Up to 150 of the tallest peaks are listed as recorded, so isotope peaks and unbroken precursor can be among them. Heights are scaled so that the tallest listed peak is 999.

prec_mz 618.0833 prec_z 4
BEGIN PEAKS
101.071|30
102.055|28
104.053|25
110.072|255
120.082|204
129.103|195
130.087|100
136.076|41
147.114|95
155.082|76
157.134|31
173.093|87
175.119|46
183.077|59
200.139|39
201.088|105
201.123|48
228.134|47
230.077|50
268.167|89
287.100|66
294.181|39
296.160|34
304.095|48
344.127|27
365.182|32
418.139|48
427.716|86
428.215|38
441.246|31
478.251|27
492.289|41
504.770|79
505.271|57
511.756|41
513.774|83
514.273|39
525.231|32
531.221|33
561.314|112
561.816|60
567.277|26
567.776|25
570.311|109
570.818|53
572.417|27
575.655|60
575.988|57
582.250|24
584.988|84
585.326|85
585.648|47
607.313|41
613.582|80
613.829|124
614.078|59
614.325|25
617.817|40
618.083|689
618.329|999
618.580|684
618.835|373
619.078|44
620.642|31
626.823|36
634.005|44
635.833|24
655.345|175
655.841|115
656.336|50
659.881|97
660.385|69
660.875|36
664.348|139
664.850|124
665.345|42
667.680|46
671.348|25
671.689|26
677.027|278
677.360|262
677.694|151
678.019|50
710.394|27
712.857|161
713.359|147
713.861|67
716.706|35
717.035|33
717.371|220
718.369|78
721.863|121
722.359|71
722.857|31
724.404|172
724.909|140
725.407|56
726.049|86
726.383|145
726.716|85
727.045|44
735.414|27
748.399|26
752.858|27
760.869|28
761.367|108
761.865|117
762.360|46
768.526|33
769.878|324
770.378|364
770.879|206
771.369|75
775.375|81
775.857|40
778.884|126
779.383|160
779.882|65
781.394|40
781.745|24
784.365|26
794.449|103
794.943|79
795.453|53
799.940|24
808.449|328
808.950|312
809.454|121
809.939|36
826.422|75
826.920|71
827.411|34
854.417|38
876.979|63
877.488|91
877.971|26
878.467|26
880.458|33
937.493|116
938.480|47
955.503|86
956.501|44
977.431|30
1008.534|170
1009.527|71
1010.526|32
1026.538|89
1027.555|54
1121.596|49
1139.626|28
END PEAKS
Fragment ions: 147.11 (y1 +K); 294.18 (y2 +F); 717.37 (y5 +FEF); 854.42 (y6 +H); 427.72 (y6 2+); 511.76 (y8 2+ +PA); 659.88 (b11 2+); 724.40 (b12 2+ +E); 808.45 (b14 2+ +PA); 876.98 (b15 2+ +H); 584.99 (b15 3+); 634.01 (b16 3+ +F); 677.03 (b17 3+ +E); 726.05 (b18 3+ +F); 129.10 (y1-H2O); 130.09 (y1-NH3); 567.28 (y9-H2O 2+); 799.94 (b14-NH3 2+); 102.06 (a1); 201.12 (a2); 613.58 (prec-H2O 4+); 613.83 (prec-NH3 4+); 618.08 (prec 4+); 110.07 (Imm-H); 120.08 (Imm-F); 428.22 (y6 2+ 13C); 567.78 (y9-H2O 2+ 13C); 585.33 (b15 3+ 13C); 614.08 (prec-NH3 4+ 13C); 614.33 (prec-NH3 4+ 13C2); 618.33 (prec 4+ 13C); 618.58 (prec 4+ 13C2); 618.84 (prec 4+ 13C3); 660.39 (b11 2+ 13C); 677.36 (b17 3+ 13C); 677.69 (b17 3+ 13C2); 718.37 (y5 13C); 724.91 (b12 2+ 13C); 725.41 (b12 2+ 13C2); 726.38 (b18 3+ 13C); 726.72 (b18 3+ 13C2); 727.05 (b18 3+ 13C3); 808.95 (b14 2+ 13C); 809.45 (b14 2+ 13C2); 877.49 (b15 2+ 13C)
Hits: {"EVLLRPIRPEDEPAHFEFFK": "90%"}
Share of listed intensity explained: 51% | Cleavages seen: 8 of 19 | Source protein: GNAT family N-acetyltransferase (C3Y92_15155, A0A4P6HP76) | Residues: 732-751 | Measured neutral mass: 2468.304 Da | Order taken from the database: E1-D11, P13-A14

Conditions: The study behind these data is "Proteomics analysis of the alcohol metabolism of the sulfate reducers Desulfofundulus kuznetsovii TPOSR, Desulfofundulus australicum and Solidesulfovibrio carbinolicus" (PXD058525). Sample conditions: material: cells; genotype: wild type; treatment: electron donor: methanol; dose: 20 mM; medium: sulfate basal medium with cobalt and vitamin B12; time: mid-exponential phase. Digest: trypsin. Tandem mass spectra were obtained on Orbitrap Exploris 480 by means of HCD fragmentation.